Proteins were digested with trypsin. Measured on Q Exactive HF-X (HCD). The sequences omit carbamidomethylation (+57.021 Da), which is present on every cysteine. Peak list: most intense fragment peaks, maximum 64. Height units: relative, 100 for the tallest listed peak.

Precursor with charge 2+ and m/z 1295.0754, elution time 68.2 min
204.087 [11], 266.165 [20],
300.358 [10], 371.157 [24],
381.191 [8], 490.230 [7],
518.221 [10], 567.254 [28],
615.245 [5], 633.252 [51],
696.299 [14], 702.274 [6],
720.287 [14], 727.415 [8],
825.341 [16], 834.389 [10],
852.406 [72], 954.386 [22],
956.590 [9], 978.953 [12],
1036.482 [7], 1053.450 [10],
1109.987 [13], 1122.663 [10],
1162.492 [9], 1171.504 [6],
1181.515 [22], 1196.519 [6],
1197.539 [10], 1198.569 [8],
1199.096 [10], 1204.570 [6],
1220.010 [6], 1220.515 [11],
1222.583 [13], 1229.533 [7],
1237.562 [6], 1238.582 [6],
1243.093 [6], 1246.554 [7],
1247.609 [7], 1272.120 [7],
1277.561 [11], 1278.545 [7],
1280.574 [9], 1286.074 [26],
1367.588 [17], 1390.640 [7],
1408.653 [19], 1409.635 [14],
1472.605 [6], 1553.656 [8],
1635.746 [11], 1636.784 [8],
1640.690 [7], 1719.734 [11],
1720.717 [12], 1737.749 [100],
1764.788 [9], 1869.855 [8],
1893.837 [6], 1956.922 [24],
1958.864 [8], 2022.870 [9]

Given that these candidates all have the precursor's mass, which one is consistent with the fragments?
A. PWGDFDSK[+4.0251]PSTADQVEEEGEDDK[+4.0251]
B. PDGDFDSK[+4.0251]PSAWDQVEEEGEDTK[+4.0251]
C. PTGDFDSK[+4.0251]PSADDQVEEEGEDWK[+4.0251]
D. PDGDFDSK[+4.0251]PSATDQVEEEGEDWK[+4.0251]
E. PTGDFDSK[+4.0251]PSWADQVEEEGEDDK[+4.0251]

Candidate E: PTGDFDSK[+4.0251]PSWADQVEEEGEDDK[+4.0251]. Matched fragment ions of the b and y series: 18 for A, 2 for B, 16 for C, 3 for D and 31 for E.

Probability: 99%
Ion assignments: 266.165 -> y2 | 381.191 -> y3 | 567.254 -> y5 | 696.299 -> y6 | 825.341 -> y7 | 954.386 -> y8 | 1053.450 -> y9 | 1181.515 -> y10 | 1367.588 -> y12 | 1553.656 -> y13 | 1640.690 -> y14 | 1737.749 -> y15 | 1869.855 -> y16 | 1956.922 -> y17 | 978.953 -> y17(2+) | 1109.987 -> y19(2+) | 1246.554 -> y22(2+) | 371.157 -> b4 | 518.221 -> b5 | 633.252 -> b6 | 720.287 -> b7 | 852.406 -> b8 | 1036.482 -> b10 | 1222.583 -> b11 | 1408.653 -> b13 | 1635.746 -> b15 | 1764.788 -> b16 | 1893.837 -> b17 | 2022.870 -> b18 | 1162.492 -> b21(2+) | 1220.010 -> b22(2+) | 1278.545 -> y11-H2O | 1719.734 -> y15-H2O | 1720.717 -> y15-NH3 | 1237.562 -> y22-H2O(2+) | 615.245 -> b6-H2O | 702.274 -> b7-H2O | 834.389 -> b8-H2O | 1204.570 -> b11-H2O | 1390.640 -> b13-H2O | 490.230 -> a5 | 1286.074 -> p-H2O(2+) | 1220.515 -> b22(2+) 13C